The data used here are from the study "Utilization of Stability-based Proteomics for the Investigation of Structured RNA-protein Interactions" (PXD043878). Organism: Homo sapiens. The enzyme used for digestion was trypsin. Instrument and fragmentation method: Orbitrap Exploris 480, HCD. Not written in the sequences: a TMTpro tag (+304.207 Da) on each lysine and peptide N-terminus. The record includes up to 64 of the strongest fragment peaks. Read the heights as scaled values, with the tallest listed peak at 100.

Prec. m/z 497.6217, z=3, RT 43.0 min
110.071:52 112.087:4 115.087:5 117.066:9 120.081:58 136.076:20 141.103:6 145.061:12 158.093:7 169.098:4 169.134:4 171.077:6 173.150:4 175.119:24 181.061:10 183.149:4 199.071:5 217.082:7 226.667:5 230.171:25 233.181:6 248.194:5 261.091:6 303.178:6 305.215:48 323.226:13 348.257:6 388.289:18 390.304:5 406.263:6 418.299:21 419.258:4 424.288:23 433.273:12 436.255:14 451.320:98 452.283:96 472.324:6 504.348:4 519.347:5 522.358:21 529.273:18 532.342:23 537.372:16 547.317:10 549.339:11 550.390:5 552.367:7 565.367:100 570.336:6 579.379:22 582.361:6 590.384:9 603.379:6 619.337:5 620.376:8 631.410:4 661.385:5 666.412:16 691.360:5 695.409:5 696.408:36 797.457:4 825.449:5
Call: FIMESGAK - 99%
Mods: only the fixed ones | Chemical formula: C55[13C]14H113N11[15N]4O18S | Calculated monoisotopic mass: 1489.8460 Da | Precursor mass error: -1.8 ppm | Matched intensity: 57% | Taxon: Homo sapiens | Order taken from the database: none
Identified fragments:
110.071 52 ?
112.087 4 ?
115.087 5 ?
117.066 9 internal SG-CO
120.081 58 F immonium
136.076 20 ?
141.103 6 ?
145.061 12 internal SG
158.093 7 ?
169.098 4 ?
169.134 4 ?
171.077 6 ?
173.150 4 ?
175.119 24 ?
181.061 10 ?
183.149 4 ?
199.071 5 internal ES-H2O
217.082 7 internal ES
226.667 5 ?
230.171 25 ?
233.181 6 ?
248.194 5 ?
261.091 6 internal ME
303.178 6 ?
305.215 48 intact tag
323.226 13 ?
348.257 6 ?
388.289 18 ?
390.304 5 ?
406.263 6 ?
418.299 21 ?
419.258 4 ?
424.288 23 a1
433.273 12 ?
436.255 14 ?
451.320 98 y1
452.283 96 b1
472.324 6 ?
504.348 4 y2-H2O
519.347 5 ?
522.358 21 y2
529.273 18 ?
532.342 23 ?
537.372 16 a2
547.317 10 ?
549.339 11 ?
550.390 5 ?
552.367 7 ?
565.367 100 b2
570.336 6 ?
579.379 22 y3
582.361 6 ?
590.384 9 ?
603.379 6 ?
619.337 5 ?
620.376 8 ?
631.410 4 ?
661.385 5 ?
666.412 16 y4
691.360 5 ?
695.409 5 ?
696.408 36 b3
797.457 4 a4
825.449 5 b4